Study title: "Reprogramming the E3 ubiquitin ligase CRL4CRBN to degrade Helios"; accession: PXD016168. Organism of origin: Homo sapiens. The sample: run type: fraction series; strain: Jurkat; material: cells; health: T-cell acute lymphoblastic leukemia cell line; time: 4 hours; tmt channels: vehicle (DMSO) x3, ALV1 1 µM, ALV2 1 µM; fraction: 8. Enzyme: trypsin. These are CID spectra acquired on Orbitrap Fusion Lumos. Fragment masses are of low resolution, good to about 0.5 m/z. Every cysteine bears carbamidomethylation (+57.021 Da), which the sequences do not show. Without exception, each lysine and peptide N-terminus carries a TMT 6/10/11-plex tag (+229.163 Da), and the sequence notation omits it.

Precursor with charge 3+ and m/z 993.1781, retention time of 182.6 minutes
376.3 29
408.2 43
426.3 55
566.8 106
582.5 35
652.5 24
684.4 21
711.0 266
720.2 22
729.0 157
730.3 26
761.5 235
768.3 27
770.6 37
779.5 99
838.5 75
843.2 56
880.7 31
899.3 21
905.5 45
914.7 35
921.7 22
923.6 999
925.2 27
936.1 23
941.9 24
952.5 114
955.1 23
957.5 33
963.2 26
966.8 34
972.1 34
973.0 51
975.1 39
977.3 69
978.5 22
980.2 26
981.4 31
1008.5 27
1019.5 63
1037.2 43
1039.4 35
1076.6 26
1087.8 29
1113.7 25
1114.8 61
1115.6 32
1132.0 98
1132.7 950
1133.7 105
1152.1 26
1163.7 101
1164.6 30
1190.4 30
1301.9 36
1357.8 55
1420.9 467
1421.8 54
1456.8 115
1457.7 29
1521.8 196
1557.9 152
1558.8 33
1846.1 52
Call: DGGQNGFNIPQVTPCPEVGEYLK (90%)
Modified residues: only the fixed ones; Calculated mass: 2976.5057 Da; Error: +2.3 ppm; Explained intensity: 78%; Bonds covered: 10 of 22; Source protein: Ubiquitin carboxyl-terminal hydrolase CYLD (CYLD, Q9NQC7); Protein positions: 895-917; Species: Homo sapiens; Precursor neutral mass: 2976.512 Da
Annotation: 923.6 -> y14 2+, 1132.7 -> b9, 1420.9 -> y10, 711.0 -> y10 2+, 761.5 -> y11 2+, 1521.8 -> y11, 729.0 -> b12 2+, 1557.9 -> b13, 1456.8 -> b12, 566.8 -> b9 2+, 1133.7 -> b9 M+1, 1163.7 -> y8, 779.5 -> b13 2+, 838.5 -> y5, 1019.5 -> b8, 1357.8 -> b11, 1421.8 -> y10 M+1, 1846.1 -> y14, 905.5 -> b7, 1037.2 -> y16 2+, 770.6 -> b13-H2O 2+, 1301.9 -> b22 2+, 582.5 -> y8 2+, 1558.8 -> b13 M+1, 1164.6 -> y8 M+1, 1457.7 -> b12 M+1, 376.3 -> y1, 980.2 -> y15 2+, 652.5 -> y3, 684.4 -> b5-NH3